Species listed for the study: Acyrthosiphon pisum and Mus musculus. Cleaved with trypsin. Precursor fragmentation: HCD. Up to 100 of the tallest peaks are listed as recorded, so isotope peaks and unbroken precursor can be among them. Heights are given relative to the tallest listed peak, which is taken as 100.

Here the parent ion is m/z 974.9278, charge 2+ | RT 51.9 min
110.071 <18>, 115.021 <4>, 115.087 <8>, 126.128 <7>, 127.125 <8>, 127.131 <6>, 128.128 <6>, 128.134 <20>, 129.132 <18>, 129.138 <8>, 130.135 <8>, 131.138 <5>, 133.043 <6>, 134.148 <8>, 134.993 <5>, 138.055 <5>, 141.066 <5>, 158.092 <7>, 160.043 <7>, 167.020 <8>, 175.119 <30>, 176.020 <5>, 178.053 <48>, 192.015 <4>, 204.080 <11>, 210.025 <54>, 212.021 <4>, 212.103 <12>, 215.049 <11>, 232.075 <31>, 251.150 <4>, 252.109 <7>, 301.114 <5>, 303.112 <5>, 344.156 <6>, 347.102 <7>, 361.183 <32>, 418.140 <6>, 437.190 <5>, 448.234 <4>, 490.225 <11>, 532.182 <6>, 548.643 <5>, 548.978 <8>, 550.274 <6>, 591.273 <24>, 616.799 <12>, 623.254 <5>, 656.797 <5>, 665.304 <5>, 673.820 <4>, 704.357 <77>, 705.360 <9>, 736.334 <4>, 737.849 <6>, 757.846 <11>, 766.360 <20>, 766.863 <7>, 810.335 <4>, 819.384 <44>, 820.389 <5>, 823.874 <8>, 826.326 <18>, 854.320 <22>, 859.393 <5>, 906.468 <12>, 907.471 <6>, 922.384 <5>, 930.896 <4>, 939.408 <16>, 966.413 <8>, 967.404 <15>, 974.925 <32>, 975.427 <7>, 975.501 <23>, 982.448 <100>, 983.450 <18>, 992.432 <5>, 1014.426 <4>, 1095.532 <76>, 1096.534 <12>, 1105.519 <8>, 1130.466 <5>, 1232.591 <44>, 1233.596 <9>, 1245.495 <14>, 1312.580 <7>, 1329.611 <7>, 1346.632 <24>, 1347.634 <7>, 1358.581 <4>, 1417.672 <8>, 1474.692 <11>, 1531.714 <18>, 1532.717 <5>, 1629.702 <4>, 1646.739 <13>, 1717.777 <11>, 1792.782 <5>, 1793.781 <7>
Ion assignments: 175.119 is y1, 361.183 is y3, 490.225 is y4, 591.273 is y5, 704.357 is y6, 819.384 is y7, 982.448 is y8, 1095.532 is y9, 1232.591 is y10, 616.799 is y10++, 1346.632 is y11, 673.820 is y11++, 1417.672 is y12, 1474.692 is y13, 737.849 is y13++, 1531.714 is y14, 766.360 is y14++, 1646.739 is y15, 823.874 is y15++, 1717.777 is y16, 859.393 is y16++, 939.408 is y17++, 232.075 is b2, 303.112 is b3, 418.140 is b4, 532.182 is b6, 854.320 is b9, 967.404 is b10, 1130.466 is b11, 1245.495 is b12, 623.254 is b12++, 1358.581 is b13, 158.092 is y1-NH3, 344.156 is y3-NH3, 1329.611 is y11-NH3, 665.304 is y11-NH3++, 757.846 is y14-NH3++, 1629.702 is y15-NH3, 930.896 is y17-NH3++, 204.080 is a2, 826.326 is a9, 966.413 is precursor-NH3++, 974.925 is precursor++, 251.150 is internal HL, 252.109 is internal NH, 301.114 is internal ADGG, 347.102 is internal C(+57.02)AD, 110.071 is H immonium, 133.043 is C(cam) immonium, 705.360 is y6 isotope, 766.863 is y14++ isotope, 820.389 is y7 isotope, 975.427 is precursor++ isotope, 983.450 is y8 isotope, 1096.534 is y9 isotope, 1233.596 is y10 isotope, 1347.634 is y11 isotope, 1532.717 is y14 isotope
Top candidate: AC(+57.02)ADGGANHLYDLTEGER
Confidence: 99%
Calculated monoisotopic mass: 1947.8381 Da
Precursor error: +1.5 ppm
Explained intensity: 70%
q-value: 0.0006
Protein: Thiamine pyrophosphokinase 1 (Tpk1, Q9R0M5)
Protein's organism: Mus musculus
Measured neutral mass: 1947.841 Da